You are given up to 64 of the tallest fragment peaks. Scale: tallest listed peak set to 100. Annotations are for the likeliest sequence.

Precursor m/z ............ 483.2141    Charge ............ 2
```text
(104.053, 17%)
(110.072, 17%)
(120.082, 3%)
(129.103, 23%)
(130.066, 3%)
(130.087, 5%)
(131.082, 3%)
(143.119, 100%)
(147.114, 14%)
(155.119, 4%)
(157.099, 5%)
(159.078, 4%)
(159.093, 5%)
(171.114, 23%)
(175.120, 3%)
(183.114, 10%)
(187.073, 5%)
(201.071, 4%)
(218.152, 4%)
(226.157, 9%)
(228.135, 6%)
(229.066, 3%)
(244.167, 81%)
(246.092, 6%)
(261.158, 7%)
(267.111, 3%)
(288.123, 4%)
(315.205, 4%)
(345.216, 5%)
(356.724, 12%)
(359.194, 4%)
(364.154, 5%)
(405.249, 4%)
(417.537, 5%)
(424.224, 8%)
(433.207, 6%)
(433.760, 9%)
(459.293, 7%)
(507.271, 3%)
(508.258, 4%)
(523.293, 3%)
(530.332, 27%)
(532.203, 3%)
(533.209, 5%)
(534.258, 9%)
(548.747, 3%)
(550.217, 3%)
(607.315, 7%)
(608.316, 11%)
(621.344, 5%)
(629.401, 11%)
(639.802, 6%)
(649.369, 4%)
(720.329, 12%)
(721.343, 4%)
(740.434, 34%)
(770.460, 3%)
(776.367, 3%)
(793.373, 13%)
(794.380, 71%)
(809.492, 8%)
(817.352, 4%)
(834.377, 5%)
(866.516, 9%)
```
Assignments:
ion	m/z
y_1-H2O	129.103
Imm-M	104.053
y_1	147.114
y_6	720.329
y_5	534.258
y_2	261.158
y_4	433.207
b_2	246.092
y_1-NH3	130.087
Imm-W	159.093
y_7	834.377
y_7-NH3	817.352
b_2-NH3	229.066
Sequence: MNWTGDNK
ID confidence: fairly high
PTMs: none; Formula: C40H60N12O14S; Intensity explained: 17%; Cleavages seen: 6 of 7; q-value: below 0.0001; Precursor neutral mass: 964.414 Da; Order taken from the database: G5-D6
Looks chimeric with: AVGETFDPK [z=2] - b_2 171.114, b_3 228.135, y_2 244.167, y_3 359.194, y_5 607.315, y_7 793.373

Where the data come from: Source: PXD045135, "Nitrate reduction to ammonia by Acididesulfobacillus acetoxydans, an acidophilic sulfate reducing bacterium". Sample organism: Acididesulfobacillus acetoxydans. The sample: strain: DSM 29876; material: cells; medium: anoxic basal medium with glycerol and yeast extract; time: mid-exponential phase; treatment: nitrate as electron acceptor (20 mM nitrate). The digesting enzyme was trypsin. Note that the data were acquired on Orbitrap Exploris 480 with HCD fragmentation.